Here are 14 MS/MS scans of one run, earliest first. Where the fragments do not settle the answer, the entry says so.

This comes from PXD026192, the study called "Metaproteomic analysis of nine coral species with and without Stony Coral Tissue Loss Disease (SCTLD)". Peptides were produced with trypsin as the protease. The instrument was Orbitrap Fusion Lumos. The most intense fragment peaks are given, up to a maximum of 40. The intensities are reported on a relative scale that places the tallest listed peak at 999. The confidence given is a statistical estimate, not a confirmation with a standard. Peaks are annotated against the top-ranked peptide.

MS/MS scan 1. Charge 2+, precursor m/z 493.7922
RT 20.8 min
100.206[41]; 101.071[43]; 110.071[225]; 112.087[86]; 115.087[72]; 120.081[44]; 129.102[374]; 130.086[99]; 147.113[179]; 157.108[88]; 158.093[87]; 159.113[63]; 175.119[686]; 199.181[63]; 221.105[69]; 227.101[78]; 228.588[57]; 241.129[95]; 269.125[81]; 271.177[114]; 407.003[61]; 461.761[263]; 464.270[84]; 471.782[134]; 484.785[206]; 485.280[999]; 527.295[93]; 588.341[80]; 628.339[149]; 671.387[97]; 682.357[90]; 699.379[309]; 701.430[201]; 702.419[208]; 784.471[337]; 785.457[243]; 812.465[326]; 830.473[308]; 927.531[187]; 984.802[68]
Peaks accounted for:
- prec-NH3(2+), 485.280
- y1, 175.119
- a7, 784.471
- b7, 812.465
- b6, 699.379
- y7, 830.473
- prec-H2O(2+), 484.785
- y6, 701.430
- b5, 628.339
- y2-NH3, 271.177
- a6, 671.387
- b4, 527.295
- b6-NH3, 682.357
- y1-H2O, 157.108
- y1-NH3, 158.093
- R-NH3 immonium, 112.087
- b2-NH3, 269.125
- y5, 588.341
- Q immonium, 101.071
Sequences that fit:
1. REIQTAIR	98%
Modifications: none; Elemental formula: C41H75N15O13; Cleavages seen: 7 of 7; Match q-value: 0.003; Precursor neutral mass: 985.570 Da; Order not shown by the fragments: none

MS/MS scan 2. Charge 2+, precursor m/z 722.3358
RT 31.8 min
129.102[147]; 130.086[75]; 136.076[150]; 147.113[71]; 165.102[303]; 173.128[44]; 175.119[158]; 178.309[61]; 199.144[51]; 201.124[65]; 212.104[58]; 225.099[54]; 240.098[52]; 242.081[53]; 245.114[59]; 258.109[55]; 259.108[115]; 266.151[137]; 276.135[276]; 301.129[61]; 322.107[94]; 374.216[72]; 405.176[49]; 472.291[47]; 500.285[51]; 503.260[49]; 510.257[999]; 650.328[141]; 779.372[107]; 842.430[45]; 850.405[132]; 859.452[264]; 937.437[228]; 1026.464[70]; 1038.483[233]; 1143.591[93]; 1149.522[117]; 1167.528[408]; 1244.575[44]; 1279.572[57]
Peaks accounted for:
- y10, 1167.528
- b2, 276.135
- y9, 1038.483
- y8, 937.437
- y1, 175.119
- y5, 650.328
- y7, 850.405
- y10-H2O, 1149.522
- b2-NH3, 259.108
- y6, 779.372
- y3, 374.216
- y4, 503.260
- b3, 405.176
Sequences that fit:
1. FQETSAEFEQAR with an M+1 precursor	99%
Modifications: none; Elemental formula: C62H91N17O23; Cleavages seen: 9 of 11; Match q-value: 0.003; Precursor neutral mass: 1442.657 Da (M+1 peak); Order not shown by the fragments: F1-Q2, Q10-A11

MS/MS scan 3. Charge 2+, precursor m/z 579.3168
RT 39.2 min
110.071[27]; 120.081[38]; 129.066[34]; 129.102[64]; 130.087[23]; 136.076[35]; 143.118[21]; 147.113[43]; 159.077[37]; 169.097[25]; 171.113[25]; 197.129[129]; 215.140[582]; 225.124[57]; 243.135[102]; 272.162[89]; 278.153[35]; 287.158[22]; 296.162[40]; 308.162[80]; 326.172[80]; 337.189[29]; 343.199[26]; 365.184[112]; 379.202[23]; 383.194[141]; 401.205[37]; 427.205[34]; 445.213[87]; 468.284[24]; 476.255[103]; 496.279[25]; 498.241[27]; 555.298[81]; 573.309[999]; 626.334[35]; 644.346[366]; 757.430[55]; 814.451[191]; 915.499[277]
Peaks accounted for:
- y5, 573.309
- a2, 215.140
- y6, 644.346
- y9, 915.499
- b4-H2O, 383.194
- y4, 476.255
- b2, 243.135
- int(IAS), 272.162
- y5-H2O, 555.298
- y1-H2O, 129.102
- b2-H2O, 225.124
- y7, 757.430
- y1, 147.113
- b3-H2O, 296.162
- b4, 401.205
- int(AS), 159.077
- y2, 278.153
- y6-H2O, 626.334
- int(PPTM), 427.205
- int(ASLA), 343.199
- b5-H2O, 496.279
- int(AP), 169.097
- y1-NH3, 130.087
- y3, 379.202
- y5(2+), 287.158
Sequences that fit:
1. EIASLAPPTMK	99%
Modifications: none; Elemental formula: C51H88N12O16S; Cleavages seen: 8 of 10; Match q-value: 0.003; Precursor neutral mass: 1156.619 Da; Order not shown by the fragments: E1-I2, A3-S4

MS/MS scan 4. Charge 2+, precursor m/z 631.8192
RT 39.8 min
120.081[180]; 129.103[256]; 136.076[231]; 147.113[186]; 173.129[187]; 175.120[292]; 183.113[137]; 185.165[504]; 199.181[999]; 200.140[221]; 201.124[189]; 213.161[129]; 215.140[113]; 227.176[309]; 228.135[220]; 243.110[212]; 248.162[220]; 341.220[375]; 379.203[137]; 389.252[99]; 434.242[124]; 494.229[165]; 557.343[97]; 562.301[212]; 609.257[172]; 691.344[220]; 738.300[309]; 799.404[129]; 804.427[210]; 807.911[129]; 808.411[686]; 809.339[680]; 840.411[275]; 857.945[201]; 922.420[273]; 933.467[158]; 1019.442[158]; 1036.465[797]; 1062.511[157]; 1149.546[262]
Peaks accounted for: nothing assigned
Sequences that fit: no peptide assigned
Precursor neutral mass: 1261.624 Da

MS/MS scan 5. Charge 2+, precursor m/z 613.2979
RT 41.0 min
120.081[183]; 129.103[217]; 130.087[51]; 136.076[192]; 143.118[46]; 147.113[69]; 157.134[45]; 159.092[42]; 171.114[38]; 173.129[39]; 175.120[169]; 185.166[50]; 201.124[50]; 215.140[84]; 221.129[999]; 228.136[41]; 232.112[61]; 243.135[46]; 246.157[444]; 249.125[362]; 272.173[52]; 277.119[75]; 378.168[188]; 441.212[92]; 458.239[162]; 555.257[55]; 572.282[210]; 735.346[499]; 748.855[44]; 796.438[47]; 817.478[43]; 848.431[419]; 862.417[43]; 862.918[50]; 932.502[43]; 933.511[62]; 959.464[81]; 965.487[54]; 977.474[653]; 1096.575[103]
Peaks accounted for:
- a2, 221.129
- y8, 977.474
- y6, 735.346
- y7, 848.431
- b2, 249.125
- y5, 572.282
- Y immonium, 136.076
- b3, 378.168
- F immonium, 120.081
- y1, 175.120
- y4, 458.239
- y4-NH3, 441.212
- int(EL-CO), 215.140
- y8-H2O, 959.464
- int(FE), 277.119
- y5-NH3, 555.257
- int(EL), 243.135
Sequences that fit:
1. TFELYNPD(+14.02)GR	70%
2. TFELYNPDGR(+14.02)	10%
3. other	20%
Precursor neutral mass: 1224.581 Da

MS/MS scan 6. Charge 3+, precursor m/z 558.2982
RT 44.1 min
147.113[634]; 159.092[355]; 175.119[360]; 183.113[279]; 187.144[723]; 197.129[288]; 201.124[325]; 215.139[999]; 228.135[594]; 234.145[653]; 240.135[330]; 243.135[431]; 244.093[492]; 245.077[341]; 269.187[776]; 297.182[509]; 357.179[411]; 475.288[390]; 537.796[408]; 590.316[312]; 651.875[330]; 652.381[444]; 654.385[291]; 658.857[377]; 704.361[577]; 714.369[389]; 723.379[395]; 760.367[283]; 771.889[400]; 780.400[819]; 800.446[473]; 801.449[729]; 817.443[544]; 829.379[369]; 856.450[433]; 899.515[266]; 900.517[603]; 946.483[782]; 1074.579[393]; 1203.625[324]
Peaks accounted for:
- int(LE-CO), 215.139
- y13(2+), 780.400
- y8, 946.483
- y2, 234.145
- y1, 147.113
- int(LN), 228.135
- y6, 704.361
- y7, 817.443
- int(DQ), 244.093
- b7, 856.450
- int(LE), 243.135
- b3, 357.179
- y9(2+), 537.796
- y13-NH3(2+), 771.889
- y9, 1074.579
- y4, 475.288
- y12-NH3(2+), 714.369
- y11(2+), 658.857
- a2, 201.124
- y10, 1203.625
- y5, 590.316
Sequences that fit:
1. IDQLEKQ(+0.98)LNDLQSK	99%
Modifications: deamidation on Q7; Elemental formula: C71H121N19O27; Cleavages seen: 11 of 13; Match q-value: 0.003; Precursor neutral mass: 1671.873 Da; Order not shown by the fragments: D2-Q3, L11-Q12

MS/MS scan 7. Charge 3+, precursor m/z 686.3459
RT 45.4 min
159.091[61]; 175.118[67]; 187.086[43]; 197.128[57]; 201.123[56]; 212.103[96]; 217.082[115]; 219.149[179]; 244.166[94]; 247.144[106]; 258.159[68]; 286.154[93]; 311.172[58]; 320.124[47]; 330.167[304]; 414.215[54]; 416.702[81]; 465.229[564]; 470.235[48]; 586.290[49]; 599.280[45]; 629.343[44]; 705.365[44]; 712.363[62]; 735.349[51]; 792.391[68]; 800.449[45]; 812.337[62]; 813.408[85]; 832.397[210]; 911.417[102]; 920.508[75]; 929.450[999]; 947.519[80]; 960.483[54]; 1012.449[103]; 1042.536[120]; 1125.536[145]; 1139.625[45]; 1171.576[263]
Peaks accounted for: nothing assigned
Sequences that fit: unassigned
Precursor neutral mass: 2056.016 Da

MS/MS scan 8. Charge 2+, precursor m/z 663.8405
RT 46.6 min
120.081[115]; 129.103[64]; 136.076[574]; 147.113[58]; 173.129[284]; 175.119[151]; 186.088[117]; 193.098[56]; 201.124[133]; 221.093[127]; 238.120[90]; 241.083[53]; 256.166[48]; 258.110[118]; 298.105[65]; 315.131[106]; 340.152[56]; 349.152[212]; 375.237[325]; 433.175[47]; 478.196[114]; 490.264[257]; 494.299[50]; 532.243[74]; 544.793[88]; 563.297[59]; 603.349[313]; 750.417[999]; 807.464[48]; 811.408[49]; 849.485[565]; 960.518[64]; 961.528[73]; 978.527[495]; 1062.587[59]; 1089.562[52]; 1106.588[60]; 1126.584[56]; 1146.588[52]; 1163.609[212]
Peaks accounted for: nothing assigned
Sequences that fit: no reliable match
Precursor neutral mass: 1325.666 Da

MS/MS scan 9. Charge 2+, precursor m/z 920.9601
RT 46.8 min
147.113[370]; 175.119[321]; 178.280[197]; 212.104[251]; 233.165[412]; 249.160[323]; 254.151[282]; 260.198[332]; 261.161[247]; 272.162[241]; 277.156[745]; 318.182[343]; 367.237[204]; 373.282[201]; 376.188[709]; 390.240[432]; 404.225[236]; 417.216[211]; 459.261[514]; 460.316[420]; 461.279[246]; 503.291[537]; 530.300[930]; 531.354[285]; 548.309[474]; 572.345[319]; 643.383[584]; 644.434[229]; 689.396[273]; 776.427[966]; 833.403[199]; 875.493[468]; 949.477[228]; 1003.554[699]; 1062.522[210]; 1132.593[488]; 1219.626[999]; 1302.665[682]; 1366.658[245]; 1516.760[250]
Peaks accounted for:
- y11, 1219.626
- y7, 776.427
- b3, 376.188
- y9, 1003.554
- y12-CH4SO, 1302.665
- y4, 503.291
- y10, 1132.593
- y8, 875.493
- a2, 233.165
- y6, 689.396
- y14-CH4SO, 1516.760
- b2, 261.161
- y12, 1366.658
- y3, 404.225
Sequences that fit:
1. LFDVM(+15.99)SEQVSSVVQSR(+14.02)	45%
2. other	55%
Precursor neutral mass: 1839.906 Da

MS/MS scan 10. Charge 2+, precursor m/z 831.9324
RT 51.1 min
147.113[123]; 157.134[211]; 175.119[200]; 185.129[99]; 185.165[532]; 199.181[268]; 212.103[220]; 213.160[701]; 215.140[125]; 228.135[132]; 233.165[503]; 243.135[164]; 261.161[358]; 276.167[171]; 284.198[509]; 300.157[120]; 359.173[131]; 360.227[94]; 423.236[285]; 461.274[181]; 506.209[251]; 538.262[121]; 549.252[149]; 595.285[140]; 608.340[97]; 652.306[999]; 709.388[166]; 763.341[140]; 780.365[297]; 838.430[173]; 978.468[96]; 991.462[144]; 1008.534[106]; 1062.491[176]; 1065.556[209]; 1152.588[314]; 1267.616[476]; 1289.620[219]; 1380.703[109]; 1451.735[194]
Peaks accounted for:
- a2, 233.165
- b2, 261.161
- y13, 1289.620
- y10, 1062.491
- y9, 991.462
- y1, 147.113
Sequences that fit:
1. IFIGGLAD(+14.02)EATAEDVK	10%
2. IFIGGLADEATAED(+14.02)VK	10%
3. IFIGGLADEATAE(+14.02)DVK	10%
4. IFIGGLADE(+14.02)ATAEDVK	10%
5. other	60%
Precursor neutral mass: 1661.850 Da

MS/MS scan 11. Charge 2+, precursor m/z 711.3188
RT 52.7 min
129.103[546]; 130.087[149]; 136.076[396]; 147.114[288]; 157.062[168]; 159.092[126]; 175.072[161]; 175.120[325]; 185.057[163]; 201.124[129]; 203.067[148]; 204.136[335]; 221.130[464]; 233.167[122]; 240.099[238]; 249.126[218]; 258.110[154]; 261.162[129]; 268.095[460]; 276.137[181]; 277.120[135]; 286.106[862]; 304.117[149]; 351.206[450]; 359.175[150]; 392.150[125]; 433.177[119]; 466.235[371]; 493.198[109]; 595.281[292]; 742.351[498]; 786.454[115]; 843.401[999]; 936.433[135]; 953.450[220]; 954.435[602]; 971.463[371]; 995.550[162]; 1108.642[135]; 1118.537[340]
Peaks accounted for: nothing assigned
Sequences that fit: unidentified
Precursor neutral mass: 1420.623 Da

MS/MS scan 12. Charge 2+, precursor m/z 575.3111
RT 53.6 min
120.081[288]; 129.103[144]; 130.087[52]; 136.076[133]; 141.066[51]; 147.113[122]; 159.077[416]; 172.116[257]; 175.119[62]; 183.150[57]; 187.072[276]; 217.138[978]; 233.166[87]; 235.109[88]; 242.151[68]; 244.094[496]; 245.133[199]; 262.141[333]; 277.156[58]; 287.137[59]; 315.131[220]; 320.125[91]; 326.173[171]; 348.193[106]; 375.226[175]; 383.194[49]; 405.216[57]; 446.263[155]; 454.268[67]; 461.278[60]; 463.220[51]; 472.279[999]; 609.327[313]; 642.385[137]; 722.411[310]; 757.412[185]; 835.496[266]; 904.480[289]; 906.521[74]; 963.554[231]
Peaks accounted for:
- y4, 472.279
- a2, 217.138
- y2, 262.141
- y8, 904.480
- F immonium, 120.081
- b2, 245.133
- y7, 757.412
- y3, 375.226
- int(PLD), 326.173
- y1-H2O, 129.103
- y6, 642.385
- y1, 147.113
- int(FDG), 320.125
- y4-H2O, 454.268
- y1-NH3, 130.087
- int(DGIP), 383.194
Sequences that fit:
1. MLFDGIPLDK with an M+1 precursor	99%
Modifications: none; Elemental formula: C53H85N11O15S; Cleavages seen: 7 of 9; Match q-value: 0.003; Precursor neutral mass: 1148.608 Da (M+1 peak); Order not shown by the fragments: M1-L2, G5-I6

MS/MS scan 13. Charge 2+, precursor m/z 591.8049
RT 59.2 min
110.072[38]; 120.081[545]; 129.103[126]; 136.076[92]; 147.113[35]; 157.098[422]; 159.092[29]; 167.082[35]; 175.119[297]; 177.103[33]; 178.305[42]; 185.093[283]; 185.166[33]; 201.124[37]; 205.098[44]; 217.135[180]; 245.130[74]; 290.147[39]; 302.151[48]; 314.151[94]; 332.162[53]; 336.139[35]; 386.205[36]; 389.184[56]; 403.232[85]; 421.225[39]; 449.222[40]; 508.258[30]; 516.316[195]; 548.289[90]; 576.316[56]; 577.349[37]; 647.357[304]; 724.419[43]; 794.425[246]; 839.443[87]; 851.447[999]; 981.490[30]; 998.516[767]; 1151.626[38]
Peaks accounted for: nothing assigned
Sequences that fit: no confident match
Precursor neutral mass: 1181.595 Da

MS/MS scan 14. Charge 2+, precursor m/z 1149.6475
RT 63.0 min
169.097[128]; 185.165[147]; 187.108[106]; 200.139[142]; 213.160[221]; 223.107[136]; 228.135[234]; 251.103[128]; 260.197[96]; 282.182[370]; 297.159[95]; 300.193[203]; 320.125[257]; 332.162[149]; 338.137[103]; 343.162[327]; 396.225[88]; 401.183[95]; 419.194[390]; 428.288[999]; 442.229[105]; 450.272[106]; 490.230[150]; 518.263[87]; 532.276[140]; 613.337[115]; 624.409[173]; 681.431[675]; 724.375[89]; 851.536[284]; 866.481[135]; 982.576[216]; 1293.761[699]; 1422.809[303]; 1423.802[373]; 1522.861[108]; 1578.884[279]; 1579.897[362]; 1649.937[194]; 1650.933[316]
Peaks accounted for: nothing assigned
Sequences that fit: unassigned
Precursor neutral mass: 2297.280 Da